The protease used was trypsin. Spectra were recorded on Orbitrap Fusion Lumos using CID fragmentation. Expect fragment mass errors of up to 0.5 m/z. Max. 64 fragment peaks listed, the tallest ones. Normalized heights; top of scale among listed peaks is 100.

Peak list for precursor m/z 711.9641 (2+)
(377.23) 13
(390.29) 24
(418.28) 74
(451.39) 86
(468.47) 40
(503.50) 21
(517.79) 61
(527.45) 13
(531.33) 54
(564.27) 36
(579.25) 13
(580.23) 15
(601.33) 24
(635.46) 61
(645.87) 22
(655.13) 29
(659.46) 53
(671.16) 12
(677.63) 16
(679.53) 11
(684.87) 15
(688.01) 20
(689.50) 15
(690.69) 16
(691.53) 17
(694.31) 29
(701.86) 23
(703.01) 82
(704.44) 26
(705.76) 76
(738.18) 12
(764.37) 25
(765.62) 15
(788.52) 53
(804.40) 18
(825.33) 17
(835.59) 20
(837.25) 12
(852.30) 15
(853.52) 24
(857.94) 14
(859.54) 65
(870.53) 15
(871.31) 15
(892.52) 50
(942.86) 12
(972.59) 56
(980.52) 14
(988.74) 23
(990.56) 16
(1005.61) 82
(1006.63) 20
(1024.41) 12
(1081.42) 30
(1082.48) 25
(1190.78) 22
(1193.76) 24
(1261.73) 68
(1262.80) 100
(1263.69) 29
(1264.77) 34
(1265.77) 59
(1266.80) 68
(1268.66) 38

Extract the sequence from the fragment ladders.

Precursor record: m/z 711.9641 | charge 2+ | neutral mass 1421.914 Da.

y ladder, read from the C-terminal end, beginning with water plus a proton (19.018):
y1 451.39: +432.37 = K(+304.21)
y2 564.27: +112.88 = L/I
y3 635.46: +71.19 = A
y4 764.37: +128.91 = E
y5 892.52: +128.15 = Q
y6 1005.61: +113.09 = L/I
Subtracting the last y ion from MH+: 417.31 = L/I with the terminal +304.21

Series: b; read from: N-terminus; start: a proton (1.007):
b1 418.28: +417.27 = L/I with the terminal +304.21
b2 531.33: +113.05 = L/I
b3 659.46: +128.13 = Q
b4 788.52: +129.06 = E
b5 859.54: +71.02 = A
b6 972.59: +113.05 = L/I
Beyond the last b ion, up to the whole peptide (MH+, less water): 432.32 = K(+304.21)

The peptide in the match is [+304.2071]-LLQEALK[+304.2071], at 1421.910 Da by calculation. The mass differences alone cannot distinguish L from I.

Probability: 99%
Peaks accounted for: y1+ at 451.39, y6+ at 1005.61, p-H2O++ at 703.01, b1+ at 418.28, b5+ at 859.54, y3+ at 635.46, b6+ at 972.59, b2+ at 531.33, b4+ at 788.52, b3+ at 659.46, y5+ at 892.52, y2+ at 564.27, y4+ at 764.37, a1+ at 390.29, y6++ or a2+ at 503.50, y6+ isotope at 1006.63